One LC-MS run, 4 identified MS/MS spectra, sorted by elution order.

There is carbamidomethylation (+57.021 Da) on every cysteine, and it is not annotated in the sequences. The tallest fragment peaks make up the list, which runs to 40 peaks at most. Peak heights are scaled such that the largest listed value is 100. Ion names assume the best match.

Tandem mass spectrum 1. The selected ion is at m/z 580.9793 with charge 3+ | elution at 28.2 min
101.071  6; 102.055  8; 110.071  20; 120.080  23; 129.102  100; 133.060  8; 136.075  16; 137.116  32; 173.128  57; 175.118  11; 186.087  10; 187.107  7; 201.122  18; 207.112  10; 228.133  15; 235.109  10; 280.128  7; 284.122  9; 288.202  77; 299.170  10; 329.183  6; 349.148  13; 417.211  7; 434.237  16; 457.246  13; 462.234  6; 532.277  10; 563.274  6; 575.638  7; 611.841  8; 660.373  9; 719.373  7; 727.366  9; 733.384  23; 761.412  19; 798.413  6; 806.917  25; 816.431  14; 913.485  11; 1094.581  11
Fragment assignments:
m/z 102.055: imm(E)
m/z 120.080: imm(F)
m/z 136.075: imm(Y)
m/z 175.118: y1
m/z 288.202: y2
m/z 611.841: y10^2
m/z 727.366: b13^2
m/z 733.384: y13^2
m/z 761.412: y6
m/z 806.917: y14^2
m/z 1094.581: y9
Peptide candidates:
1. KFAGDKGYLTKEDLR, confident, 99%
Mass error: -2.6 ppm | Explained intensity: 34% | Residues the ladder does not order: A3-D5, G7-L9, T10-D13

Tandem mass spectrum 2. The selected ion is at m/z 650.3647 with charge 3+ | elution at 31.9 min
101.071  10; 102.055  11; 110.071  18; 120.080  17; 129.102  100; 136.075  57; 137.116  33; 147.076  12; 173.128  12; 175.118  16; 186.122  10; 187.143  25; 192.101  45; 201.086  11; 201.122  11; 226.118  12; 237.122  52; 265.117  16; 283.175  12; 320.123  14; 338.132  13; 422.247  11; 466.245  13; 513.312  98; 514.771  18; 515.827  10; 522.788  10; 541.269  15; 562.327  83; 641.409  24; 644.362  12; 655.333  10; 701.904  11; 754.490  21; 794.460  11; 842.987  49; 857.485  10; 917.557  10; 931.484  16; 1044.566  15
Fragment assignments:
m/z 101.071: imm(Q)
m/z 102.055: imm(E)
m/z 136.075: imm(Y)
m/z 175.118: y1
m/z 186.122: int GK
m/z 237.122: a2
m/z 265.117: b2
m/z 283.175: int PGK
m/z 513.312: y4
m/z 515.827: y8^2
m/z 562.327: y14^3
m/z 641.409: y5
m/z 644.362: p-H2O^3
m/z 701.904: y11^2
m/z 754.490: y6
m/z 794.460: y13^2
m/z 842.987: y14^2
m/z 917.557: y7
Peptide candidates:
1. YTPGKKEDLYLKPIQR, confident, 99%
Mass error: -3.0 ppm | Explained intensity: 54% | Residues the ladder does not order: Y1-T2, G4-K5, K6-D8, P13-Q15

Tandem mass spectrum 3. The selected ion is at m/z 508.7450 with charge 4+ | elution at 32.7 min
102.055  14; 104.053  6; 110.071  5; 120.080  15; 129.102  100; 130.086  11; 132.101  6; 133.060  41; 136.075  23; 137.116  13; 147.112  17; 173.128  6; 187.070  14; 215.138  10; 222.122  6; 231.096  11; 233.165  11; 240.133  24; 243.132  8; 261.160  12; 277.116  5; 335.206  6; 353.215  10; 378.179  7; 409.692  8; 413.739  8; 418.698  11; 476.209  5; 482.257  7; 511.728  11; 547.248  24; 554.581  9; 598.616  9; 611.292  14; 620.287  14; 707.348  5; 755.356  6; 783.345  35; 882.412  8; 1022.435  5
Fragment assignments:
m/z 102.055: imm(E)
m/z 104.053: imm(M)
m/z 129.102: y1-H2O
m/z 130.086: y1-NH3
m/z 147.112: y1
m/z 222.122: b2-H2O
m/z 240.133: b2
m/z 335.206: b3-H2O
m/z 353.215: b3
m/z 409.692: y7-H2O^2
m/z 418.698: y7^2
m/z 476.209: y8^2
m/z 482.257: b4
m/z 511.728: y9^2
m/z 547.248: y10^2
m/z 611.292: b5
m/z 707.348: y6
Peptide candidates:
1. (-17.03)-QKLEEAEKAADESERGMK, confident, 99%
Mass error: -3.4 ppm | Explained intensity: 50% | Residues the ladder does not order: Q1-K2, A6-K8, S13-M17

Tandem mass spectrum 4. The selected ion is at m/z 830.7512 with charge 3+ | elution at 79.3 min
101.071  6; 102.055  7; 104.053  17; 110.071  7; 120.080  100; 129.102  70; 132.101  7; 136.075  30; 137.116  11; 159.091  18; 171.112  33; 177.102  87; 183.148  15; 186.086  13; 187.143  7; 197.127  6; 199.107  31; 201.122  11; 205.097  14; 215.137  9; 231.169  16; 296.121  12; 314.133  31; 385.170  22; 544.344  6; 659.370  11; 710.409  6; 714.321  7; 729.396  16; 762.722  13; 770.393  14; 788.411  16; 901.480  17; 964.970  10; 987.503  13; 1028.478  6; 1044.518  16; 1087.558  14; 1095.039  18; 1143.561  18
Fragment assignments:
m/z 101.071: imm(Q)
m/z 102.055: imm(E)
m/z 120.080: imm(F)
m/z 132.101: y1
m/z 159.091: imm(W)
m/z 171.112: int PT-CO
m/z 177.102: a2
m/z 186.086: int GQ
m/z 187.143: int TL-CO
m/z 197.127: int TL-H2O
m/z 199.107: int PT
m/z 205.097: b2
m/z 215.137: int TL
m/z 231.169: y2
m/z 296.121: int PTD-H2O
m/z 314.133: int PTD
m/z 385.170: int PTDA
m/z 544.344: y5
m/z 659.370: y6
m/z 729.396: y12^2
m/z 762.722: y20^3
m/z 770.393: y7-H2O
m/z 788.411: y7
m/z 1044.518: y18^2
m/z 1087.558: y9
m/z 1095.039: y19^2
m/z 1143.561: y20^2
Peptide candidates:
1. GFPTDATLDDIKEWLEDKGQVL, probable, 90%
Mass error: -0.3 ppm | Explained intensity: 72% | Residues the ladder does not order: G1-F2, D5-D10, I11-E13, W14-L15, K18-Q20

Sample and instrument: The sample was taken from Homo sapiens. Experimental condition: material: cell lysate; method: SILAC, Q Exactive; silac pair: MCF-10A vs MCF-7. MS2 fragmentation method: HCD.